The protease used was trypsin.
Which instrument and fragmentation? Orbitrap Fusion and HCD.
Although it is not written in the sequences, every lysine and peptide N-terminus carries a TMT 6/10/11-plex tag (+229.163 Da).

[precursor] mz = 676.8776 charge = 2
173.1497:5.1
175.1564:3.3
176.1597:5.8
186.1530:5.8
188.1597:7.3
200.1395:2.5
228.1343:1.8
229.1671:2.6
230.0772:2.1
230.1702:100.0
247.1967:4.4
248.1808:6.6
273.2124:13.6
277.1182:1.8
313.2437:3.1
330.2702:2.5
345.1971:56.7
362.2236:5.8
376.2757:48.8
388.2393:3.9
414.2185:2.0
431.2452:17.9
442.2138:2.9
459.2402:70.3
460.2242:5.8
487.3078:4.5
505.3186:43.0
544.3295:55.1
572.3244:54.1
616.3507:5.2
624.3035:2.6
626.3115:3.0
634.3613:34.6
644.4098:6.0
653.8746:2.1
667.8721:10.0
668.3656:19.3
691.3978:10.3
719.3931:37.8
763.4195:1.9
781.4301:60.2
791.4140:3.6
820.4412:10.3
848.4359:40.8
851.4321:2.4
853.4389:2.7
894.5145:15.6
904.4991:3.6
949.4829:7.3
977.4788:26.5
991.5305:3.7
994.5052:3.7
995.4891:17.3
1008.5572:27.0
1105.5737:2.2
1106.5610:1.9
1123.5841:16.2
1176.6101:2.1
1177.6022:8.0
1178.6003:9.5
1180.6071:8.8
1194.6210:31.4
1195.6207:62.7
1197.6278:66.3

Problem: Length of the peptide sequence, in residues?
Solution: Residues: 7.

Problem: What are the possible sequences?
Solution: DNIFEEK (99%)

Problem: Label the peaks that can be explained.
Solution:
376.28 → y1+ +K
505.32 → y2+ +E
634.36 → y3+ +E
781.43 → y4+ +F
894.51 → y5+ +I
1008.56 → y6+ +N
345.20 → b1+ +D
459.24 → b2+ +N
572.32 → b3+ +I
719.39 → b4+ +F
848.44 → b5+ +E
977.48 → b6+ +E
487.31 → y2-H2O+
616.35 → y3-H2O+
763.42 → y4-H2O+
991.53 → y6-NH3+
442.21 → b2-NH3+
431.25 → a2+
544.33 → a3+
691.40 → a4+
820.44 → a5+
949.48 → a6+
667.87 → precursor-H2O++
668.37 → precursor-NH3++
200.14 → internal-NI-CO
228.13 → internal-NI
277.12 → internal-FE
230.17 → whole tag

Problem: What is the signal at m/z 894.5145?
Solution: The peak at m/z 894.5145 comes from y5+, that is, the last 5 residues (IFEEK), charge 1+.

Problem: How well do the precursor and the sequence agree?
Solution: A theoretical m/z of 676.8767 puts the error at +1.3 ppm.

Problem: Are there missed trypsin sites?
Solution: No.

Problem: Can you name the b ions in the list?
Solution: b1, b2, b3, b4, b5 and b6.